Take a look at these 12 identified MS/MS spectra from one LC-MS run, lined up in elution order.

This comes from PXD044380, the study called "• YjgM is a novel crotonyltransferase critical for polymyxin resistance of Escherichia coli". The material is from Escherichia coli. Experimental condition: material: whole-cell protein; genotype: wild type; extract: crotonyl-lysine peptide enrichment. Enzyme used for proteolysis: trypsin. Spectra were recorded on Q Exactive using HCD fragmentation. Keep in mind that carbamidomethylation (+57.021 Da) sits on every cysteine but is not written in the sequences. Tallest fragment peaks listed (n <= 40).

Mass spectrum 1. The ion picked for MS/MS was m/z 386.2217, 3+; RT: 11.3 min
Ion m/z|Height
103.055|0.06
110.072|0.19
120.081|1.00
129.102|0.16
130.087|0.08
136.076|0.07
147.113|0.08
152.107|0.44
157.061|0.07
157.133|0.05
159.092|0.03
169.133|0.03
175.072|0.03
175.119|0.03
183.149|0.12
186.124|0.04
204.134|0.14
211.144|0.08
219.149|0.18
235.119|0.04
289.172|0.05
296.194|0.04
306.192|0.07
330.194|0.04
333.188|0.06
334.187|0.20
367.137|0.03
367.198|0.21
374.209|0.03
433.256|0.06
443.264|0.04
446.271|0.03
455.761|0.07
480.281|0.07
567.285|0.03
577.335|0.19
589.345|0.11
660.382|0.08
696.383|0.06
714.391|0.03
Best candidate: FVK[+68.0262]HPIYGK
Probability: 99%
Peak assignments: 120.081 [imm(F)]; 367.198 [y3]; 334.187 [int. K[+68.0262]H]; 110.072 [imm(H)]; 577.335 [y5]; 219.149 [a2]; 129.102 [y1-H2O]; 204.134 [y2]; 183.149 [int. PI-CO]; 147.113 [y1]; 130.087 [y1-NH3]; 211.144 [int. PI]; 306.192 [int. K[+68.0262]H-CO]; 455.761 [y7^2+]; 480.281 [y4]; 136.076 [imm(Y)]; 433.256 [int. VK[+68.0262]H]; 289.172 [y5^2+]; 296.194 [int. VK[+68.0262]]; 186.124 [y2-H2O]; 235.119 [int. HP]; 443.264 [b3]; 714.391 [y6]; 374.209 [int. PIY]

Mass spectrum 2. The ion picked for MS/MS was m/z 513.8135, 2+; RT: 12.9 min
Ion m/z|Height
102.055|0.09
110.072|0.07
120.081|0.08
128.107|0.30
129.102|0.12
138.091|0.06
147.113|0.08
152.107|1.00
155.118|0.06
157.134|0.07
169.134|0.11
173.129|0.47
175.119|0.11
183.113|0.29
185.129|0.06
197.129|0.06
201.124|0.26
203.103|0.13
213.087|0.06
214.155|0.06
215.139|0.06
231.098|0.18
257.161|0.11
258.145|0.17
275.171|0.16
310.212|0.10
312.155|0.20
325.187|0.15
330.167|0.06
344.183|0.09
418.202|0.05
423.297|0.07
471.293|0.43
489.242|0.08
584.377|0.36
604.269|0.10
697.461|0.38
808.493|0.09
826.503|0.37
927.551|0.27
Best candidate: VTELLK[+68.0262]QK
Probability: 99%
Peak assignments: 173.129 [a2]; 471.293 [y3]; 697.461 [y5]; 826.503 [y6]; 584.377 [y4]; 183.113 [b2-H2O]; 927.551 [y7]; 201.124 [b2]; 312.155 [b3-H2O]; 231.098 [int. TE]; 258.145 [y2-NH3]; 275.171 [y2]; 325.187 [int. K[+68.0262]Q]; 203.103 [int. TE-CO]; 129.102 [y1-H2O]; 257.161 [y2-H2O]; 310.212 [int. LK[+68.0262]]; 808.493 [y6-H2O]; 102.055 [imm(E)]; 344.183 [int. TEL]; 147.113 [y1]; 423.297 [int. LLK[+68.0262]]; 330.167 [b3]; 213.087 [int. TE-H2O]

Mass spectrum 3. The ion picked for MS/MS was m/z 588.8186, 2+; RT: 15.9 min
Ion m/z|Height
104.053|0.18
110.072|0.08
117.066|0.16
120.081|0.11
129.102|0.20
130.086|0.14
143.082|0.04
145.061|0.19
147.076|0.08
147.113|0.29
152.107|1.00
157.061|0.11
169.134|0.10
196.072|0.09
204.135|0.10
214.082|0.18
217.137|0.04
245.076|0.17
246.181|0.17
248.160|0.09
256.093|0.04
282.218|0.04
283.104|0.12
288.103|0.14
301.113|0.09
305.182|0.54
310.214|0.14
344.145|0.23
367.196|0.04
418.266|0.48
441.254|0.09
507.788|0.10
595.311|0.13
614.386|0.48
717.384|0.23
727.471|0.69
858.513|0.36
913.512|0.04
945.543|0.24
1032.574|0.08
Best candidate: GSSSMLK[+68.0262]IGTK
Probability: 99%
Peak assignments: 727.471 [y6]; 305.182 [y3]; 418.266 [y4]; 614.386 [y5]; 858.513 [y7]; 147.113 [y1]; 945.543 [y8]; 129.102 [y1-H2O]; 145.061 [b2]; 214.082 [b3-H2O]; 104.053 [imm(M)]; 117.066 [a2]; 130.086 [y1-NH3]; 310.214 [int. LK[+68.0262]]; 507.788 [y9-H2O^2+]; 248.160 [y2]; 441.254 [int. MLK[+68.0262]]; 301.113 [b4-H2O]; 1032.574 [y9]; 282.218 [int. LK[+68.0262]-CO]

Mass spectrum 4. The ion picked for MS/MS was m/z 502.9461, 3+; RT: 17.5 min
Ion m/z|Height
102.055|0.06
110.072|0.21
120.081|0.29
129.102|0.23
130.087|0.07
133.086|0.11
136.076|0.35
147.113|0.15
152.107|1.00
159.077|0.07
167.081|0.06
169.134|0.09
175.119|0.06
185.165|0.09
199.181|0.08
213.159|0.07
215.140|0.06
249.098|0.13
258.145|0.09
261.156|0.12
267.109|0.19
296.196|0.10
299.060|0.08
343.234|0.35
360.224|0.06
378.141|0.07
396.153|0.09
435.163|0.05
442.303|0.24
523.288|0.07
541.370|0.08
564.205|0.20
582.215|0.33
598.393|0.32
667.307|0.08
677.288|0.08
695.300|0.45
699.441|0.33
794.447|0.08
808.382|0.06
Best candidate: EHEGEIITGVVK[+68.0262]K
Probability: 99%
Peak assignments: 695.300 [b6]; 343.234 [y2]; 582.215 [b5]; 699.441 [y6]; 598.393 [y5]; 442.303 [y3]; 129.102 [y1-H2O]; 110.072 [imm(H)]; 564.205 [b5-H2O]; 267.109 [b2]; 147.113 [y1]; 249.098 [b2-H2O]; 296.196 [int. VK[+68.0262]]; 258.145 [int. TGV]; 396.153 [b3]; 541.370 [y4]; 677.288 [b6-H2O]; 667.307 [a6]; 378.141 [b3-H2O]; 130.087 [y1-NH3]; 159.077 [int. TG]; 102.055 [a1]; 215.140 [int. IT]; 808.382 [b7]; 435.163 [b4-H2O]

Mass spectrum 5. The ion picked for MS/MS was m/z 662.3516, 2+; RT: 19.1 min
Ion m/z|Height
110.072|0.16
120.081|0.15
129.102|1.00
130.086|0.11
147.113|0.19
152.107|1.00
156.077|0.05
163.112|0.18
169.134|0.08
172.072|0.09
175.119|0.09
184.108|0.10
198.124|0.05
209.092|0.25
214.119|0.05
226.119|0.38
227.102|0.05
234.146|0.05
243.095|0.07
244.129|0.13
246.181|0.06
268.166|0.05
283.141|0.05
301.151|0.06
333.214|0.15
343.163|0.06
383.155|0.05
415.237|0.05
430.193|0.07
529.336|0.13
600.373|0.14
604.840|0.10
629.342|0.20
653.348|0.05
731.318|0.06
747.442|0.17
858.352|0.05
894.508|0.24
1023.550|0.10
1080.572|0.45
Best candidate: DKGEFFAK[+68.0262]SVK
Probability: 99%
Peak assignments: 129.102 [y1-H2O]; 1080.572 [y9]; 226.119 [b2-H2O]; 894.508 [y7]; 147.113 [y1]; 747.442 [y6]; 120.081 [imm(F)]; 333.214 [y3]; 600.373 [y5]; 529.336 [y4]; 244.129 [b2]; 130.086 [y1-NH3]; 604.840 [y10^2+]; 1023.550 [y8]; 430.193 [b4]; 301.151 [b3]; 246.181 [y2]; 227.102 [b2-NH3]; 653.348 [p-H2O^2+]; 415.237 [int. FAK[+68.0262]]; 283.141 [b3-H2O]; 268.166 [int. AK[+68.0262]]

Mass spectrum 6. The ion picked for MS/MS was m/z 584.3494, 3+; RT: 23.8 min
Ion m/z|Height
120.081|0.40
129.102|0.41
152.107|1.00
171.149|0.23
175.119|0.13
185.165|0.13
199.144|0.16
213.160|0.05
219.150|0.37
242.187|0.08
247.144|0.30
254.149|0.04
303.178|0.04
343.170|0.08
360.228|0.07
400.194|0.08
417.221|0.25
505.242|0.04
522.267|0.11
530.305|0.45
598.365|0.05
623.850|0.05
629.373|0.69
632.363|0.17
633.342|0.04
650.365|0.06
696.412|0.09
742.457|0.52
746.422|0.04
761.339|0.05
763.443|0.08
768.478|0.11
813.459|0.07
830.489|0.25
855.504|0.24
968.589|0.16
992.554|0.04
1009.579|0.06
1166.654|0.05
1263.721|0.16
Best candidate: VFIKPGNGK[+68.0262]IVINQR
Probability: 99%
Peak assignments: 629.373 [y5]; 742.457 [y6]; 530.305 [y4]; 120.081 [imm(F)]; 219.150 [a2]; 247.144 [b2]; 417.221 [y3]; 632.363 [y11^2+]; 1263.721 [y11]; 185.165 [int. IV-CO]; 175.119 [y1]; 522.267 [int. PGNGK[+68.0262]]; 696.412 [y12^2+]; 242.187 [int. IK]; 400.194 [y3-NH3]; 360.228 [b3]; 813.459 [b8]; 1009.579 [b9]; 213.160 [int. IV]; 623.850 [y11-NH3^2+]; 992.554 [b9-NH3]; 303.178 [y2]; 254.149 [int. GK[+68.0262]]

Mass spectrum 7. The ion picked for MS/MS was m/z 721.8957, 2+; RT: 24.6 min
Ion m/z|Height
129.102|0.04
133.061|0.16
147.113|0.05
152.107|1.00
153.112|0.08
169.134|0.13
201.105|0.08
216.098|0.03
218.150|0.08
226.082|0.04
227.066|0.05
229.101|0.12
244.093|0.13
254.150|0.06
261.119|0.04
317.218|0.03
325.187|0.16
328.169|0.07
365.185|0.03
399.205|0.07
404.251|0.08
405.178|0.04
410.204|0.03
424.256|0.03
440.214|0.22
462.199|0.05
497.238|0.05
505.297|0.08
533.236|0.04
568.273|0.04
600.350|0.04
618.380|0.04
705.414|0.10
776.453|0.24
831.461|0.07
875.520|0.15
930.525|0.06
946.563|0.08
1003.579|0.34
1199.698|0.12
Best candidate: DQK[+68.0262]GAVASLTSVAK
Probability: 99%
Peak assignments: 1003.579 [y11]; 776.453 [y8]; 440.214 [b3]; 325.187 [int. QK[+68.0262]]; 875.520 [y9]; 244.093 [b2]; 1199.698 [y12]; 705.414 [y7]; 946.563 [y10]; 404.251 [y4]; 505.297 [y5]; 218.150 [y2]; 254.150 [int. K[+68.0262]G]; 227.066 [b2-NH3]; 147.113 [y1]; 497.238 [b4]; 226.082 [b2-H2O]; 129.102 [y1-H2O]; 600.350 [y12^2+]; 568.273 [b5]; 618.380 [y6]; 216.098 [a2]; 424.256 [int. K[+68.0262]GAV]; 317.218 [y3]

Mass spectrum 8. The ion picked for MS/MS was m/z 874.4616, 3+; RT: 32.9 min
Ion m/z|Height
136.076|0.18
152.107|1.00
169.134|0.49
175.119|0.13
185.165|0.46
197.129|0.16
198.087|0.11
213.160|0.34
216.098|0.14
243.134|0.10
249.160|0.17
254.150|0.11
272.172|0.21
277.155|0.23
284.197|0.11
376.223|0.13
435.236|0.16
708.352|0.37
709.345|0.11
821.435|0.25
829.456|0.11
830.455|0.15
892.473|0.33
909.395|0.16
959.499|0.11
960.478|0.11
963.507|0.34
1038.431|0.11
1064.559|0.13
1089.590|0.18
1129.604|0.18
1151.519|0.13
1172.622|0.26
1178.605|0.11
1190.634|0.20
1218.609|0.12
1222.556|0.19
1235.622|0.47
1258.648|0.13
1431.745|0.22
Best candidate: VIALCHQAK[+68.0262]TPVGNTAAICIYPR
Probability: 99%
Peak assignments: 169.134 [int. PV-CO]; 1235.622 [y11]; 185.165 [a2]; 708.352 [y5]; 963.507 [y8]; 213.160 [b2]; 892.473 [y7]; 1172.622 [b10-H2O]; 821.435 [y6]; 277.155 [int. IY]; 1431.745 [y13]; 272.172 [y2]; 1190.634 [b10]; 136.076 [imm(Y)]; 1089.590 [b9]; 249.160 [int. IY-CO]; 197.129 [int. PV]; 435.236 [y3]; 216.098 [int. NT]; 175.119 [y1]; 1064.559 [y9]; 198.087 [int. NT-H2O]; 1178.605 [y10]; 284.197 [b3]; 254.150 [int. PVG]

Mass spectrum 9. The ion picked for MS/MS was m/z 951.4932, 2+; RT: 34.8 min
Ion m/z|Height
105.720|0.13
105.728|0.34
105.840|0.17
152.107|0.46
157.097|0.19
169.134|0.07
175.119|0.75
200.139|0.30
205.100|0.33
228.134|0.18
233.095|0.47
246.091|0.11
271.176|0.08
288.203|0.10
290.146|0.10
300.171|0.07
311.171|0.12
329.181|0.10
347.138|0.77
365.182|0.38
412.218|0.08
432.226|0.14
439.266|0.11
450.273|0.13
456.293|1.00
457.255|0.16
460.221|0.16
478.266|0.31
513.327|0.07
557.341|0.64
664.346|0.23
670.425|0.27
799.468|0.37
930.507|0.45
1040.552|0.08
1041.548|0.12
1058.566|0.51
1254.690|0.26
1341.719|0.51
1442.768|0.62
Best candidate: TMNITSK[+68.0262]QMEITPAIR
Probability: 99%
Peak assignments: 456.293 [y4]; 347.138 [b3]; 175.119 [y1]; 557.341 [y5]; 1442.768 [y12]; 1058.566 [y9]; 1341.719 [y11]; 233.095 [b2]; 930.507 [y8]; 799.468 [y7]; 205.100 [a2]; 200.139 [int. NI-CO]; 670.425 [y6]; 1254.690 [y10]; 228.134 [int. NI]; 460.221 [b4]; 432.226 [a4]; 311.171 [int. NIT-H2O]; 1041.548 [y9-NH3]; 439.266 [y4-NH3]; 246.091 [int. MN]; 329.181 [int. NIT]; 288.203 [y2]; 271.176 [y2-NH3]; 1040.552 [y9-H2O]; 412.218 [int. SK[+68.0262]Q]

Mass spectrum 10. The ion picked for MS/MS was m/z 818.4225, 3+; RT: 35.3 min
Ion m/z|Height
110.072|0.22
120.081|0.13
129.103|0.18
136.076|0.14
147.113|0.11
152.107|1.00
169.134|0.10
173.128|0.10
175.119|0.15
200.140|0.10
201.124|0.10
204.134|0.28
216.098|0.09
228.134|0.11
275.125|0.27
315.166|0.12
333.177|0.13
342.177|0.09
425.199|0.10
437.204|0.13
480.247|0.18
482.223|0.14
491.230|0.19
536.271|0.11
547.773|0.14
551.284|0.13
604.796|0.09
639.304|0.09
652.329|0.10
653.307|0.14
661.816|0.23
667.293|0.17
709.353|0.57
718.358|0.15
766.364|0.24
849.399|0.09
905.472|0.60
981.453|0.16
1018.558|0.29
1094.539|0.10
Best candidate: HHQTYVTNLNNLIK[+68.0262]GTAFEGK
Probability: 99%
Peak assignments: 905.472 [y8]; 709.353 [y7]; 1018.558 [y9]; 204.134 [y2]; 275.125 [b2]; 766.364 [b6]; 661.816 [b11^2+]; 110.072 [imm(H)]; 491.230 [b8^2+]; 129.103 [y1-H2O]; 480.247 [y4]; 667.293 [b5]; 981.453 [b8]; 718.358 [b12^2+]; 547.773 [b9^2+]; 482.223 [b8-H2O^2+]; 653.307 [b11-NH3^2+]; 136.076 [imm(Y)]; 333.177 [y3]; 551.284 [y5]; 120.081 [imm(F)]; 315.166 [y3-H2O]; 228.134 [int. NL]; 147.113 [y1]; 200.140 [int. NL-CO]; 652.329 [y6]; 173.128 [int. VT-CO]; 1094.539 [b9]; 201.124 [int. VT]; 639.304 [a5]; 216.098 [int. TN]; 849.399 [b7-H2O]; 342.177 [int. NLN]; 604.796 [b10^2+]

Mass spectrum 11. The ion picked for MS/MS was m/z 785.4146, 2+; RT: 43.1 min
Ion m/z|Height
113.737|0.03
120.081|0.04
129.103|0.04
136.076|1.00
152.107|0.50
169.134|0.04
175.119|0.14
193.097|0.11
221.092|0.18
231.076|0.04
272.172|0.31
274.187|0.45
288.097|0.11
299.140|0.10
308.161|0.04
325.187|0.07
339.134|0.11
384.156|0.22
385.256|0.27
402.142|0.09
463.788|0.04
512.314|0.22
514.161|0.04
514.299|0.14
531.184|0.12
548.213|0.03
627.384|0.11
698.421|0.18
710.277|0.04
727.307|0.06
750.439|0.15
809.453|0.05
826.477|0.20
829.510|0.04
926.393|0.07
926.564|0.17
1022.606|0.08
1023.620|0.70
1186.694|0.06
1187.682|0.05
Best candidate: GYYYPPTLLLDVR
Probability: 90%
Peak assignments: 136.076 [imm(Y)]; 1023.620 [y9]; 274.187 [y2]; 512.314 [y9^2+]; 384.156 [b3]; 221.092 [b2]; 926.564 [y8]; 175.119 [y1]; 193.097 [a2]; 1186.694 [y10]; 463.788 [y8^2+]; 829.510 [y7]

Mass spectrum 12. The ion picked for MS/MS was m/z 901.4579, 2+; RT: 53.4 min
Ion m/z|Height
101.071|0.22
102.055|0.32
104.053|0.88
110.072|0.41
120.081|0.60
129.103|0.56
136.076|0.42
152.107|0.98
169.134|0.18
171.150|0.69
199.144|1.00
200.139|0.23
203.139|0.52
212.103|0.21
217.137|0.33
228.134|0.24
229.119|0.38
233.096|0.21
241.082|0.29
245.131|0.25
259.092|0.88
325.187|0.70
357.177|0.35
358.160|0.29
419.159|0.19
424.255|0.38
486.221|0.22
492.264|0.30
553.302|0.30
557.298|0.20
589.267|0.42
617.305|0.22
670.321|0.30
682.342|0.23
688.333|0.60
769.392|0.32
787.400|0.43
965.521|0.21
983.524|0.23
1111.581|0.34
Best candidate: VVMTADAVK[+68.0262]QVEEMLA
Probability: 90%
Peak assignments: 199.144 [b2]; 104.053 [imm(M)]; 171.150 [a2]; 688.333 [b7]; 203.139 [y2]; 787.400 [b8]; 424.255 [int. VK[+68.0262]Q]; 357.177 [int. QVE]; 1111.581 [b10]; 102.055 [imm(E)]; 769.392 [b8-H2O]; 670.321 [b7-H2O]; 553.302 [int. K[+68.0262]QVE]; 492.264 [b9^2+]; 358.160 [int. VEE]; 983.524 [b9]; 101.071 [imm(Q)]; 486.221 [int. QVEE]; 965.521 [b9-H2O]; 419.159 [int. MTAD]